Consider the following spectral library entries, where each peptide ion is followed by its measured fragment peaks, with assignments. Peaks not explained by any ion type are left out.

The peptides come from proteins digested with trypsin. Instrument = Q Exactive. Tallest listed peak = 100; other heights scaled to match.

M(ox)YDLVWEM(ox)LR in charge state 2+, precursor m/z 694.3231
```text
(158.092;5.2) "y1-NH3+"
(159.093;6.6) "W immonium"
(175.119;34.6) "y1+"
(201.124;9.4) "int(DL-CO)"
(229.119;5.8) "int(DL)"
(247.109;23.1) "b2-CH4SO+"
(283.112;69.7) "a2+"
(311.106;77.1) "b2+"
(362.136;22.6) "b3-CH4SO+"
(392.181;6.9) "int(YDL)"
(408.122;7.0) "b3-H2O+"
(426.134;94.5) "b3+"
(435.238;8.4) "y3+"
(500.285;10.5) "y4-CH4SO+"
(511.222;9.7) "a4+"
(539.219;22.6) "b4+"
(564.283;22.2) "y4+"
(686.363;83.0) "y5-CH4SO+"
(750.362;100.0) "y5+"
(785.433;33.2) "y6-CH4SO+"
(849.431;37.4) "y6+"
(898.515;38.6) "y7-CH4SO+"
(962.518;24.0) "y7+"
(1176.611;10.6) "y9-CH4SO+"
```
Match confidence: firm

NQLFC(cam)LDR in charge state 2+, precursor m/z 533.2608
```text
(86.097;100.0) "L/I immonium"
(87.056;8.8) "a1+"
(88.040;4.6) "D immonium"
(120.081;29.0) "F immonium"
(175.119;16.3) "y1+"
(201.123;15.8) "int(LD-CO)"
(226.082;10.3) "b2-NH3+"
(229.119;3.2) "int(LD)"
(243.108;11.2) "b2+"
(356.193;3.6) "b3+"
(563.258;4.1) "y4+"
(710.324;11.9) "y5+"
(823.414;14.4) "y6+"
```
Match confidence: firm

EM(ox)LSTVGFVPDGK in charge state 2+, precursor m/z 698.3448
```text
(102.055;5.9) "a1+"
(120.081;10.7) "F immonium"
(129.103;10.3) "y1-H2O+"
(201.124;5.8) "int(LS)"
(204.134;39.3) "y2+"
(213.086;17.0) "b2-CH4SO+"
(259.076;50.1) "b2-H2O+"
(277.087;36.1) "b2+"
(372.159;27.1) "b3-H2O+"
(416.214;100.0) "y4+"
(459.191;6.1) "b4-H2O+"
(515.281;19.1) "y5+"
(719.370;30.6) "y7+"
(818.435;6.4) "y8+"
(919.487;8.4) "y9+"
(1006.516;17.9) "y10+"
```
Match confidence: firm

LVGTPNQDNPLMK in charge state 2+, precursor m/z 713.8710
```text
(129.103;18.1) "y1-H2O+"
(147.113;17.7) "y1+"
(159.077;10.0) "int(GT)"
(185.165;100.0) "a2+"
(212.103;5.0) "int(PN)"
(213.160;65.9) "b2+"
(258.144;11.1) "int(VGT)"
(270.181;13.8) "b3+"
(278.152;11.6) "y2+"
(353.218;3.7) "b4-H2O+"
(371.229;6.4) "b4+"
(488.289;16.9) "y4+"
(528.761;41.7) "y9++"
(598.792;10.7) "y11-H2O++"
(602.332;4.7) "y5+"
(704.866;3.6) "precursor-H2O++"
(705.355;3.9) "precursor-NH3++"
(845.417;4.5) "y7+"
(1056.511;61.3) "y9+"
(1214.584;22.5) "y11+"
```
Match confidence: firm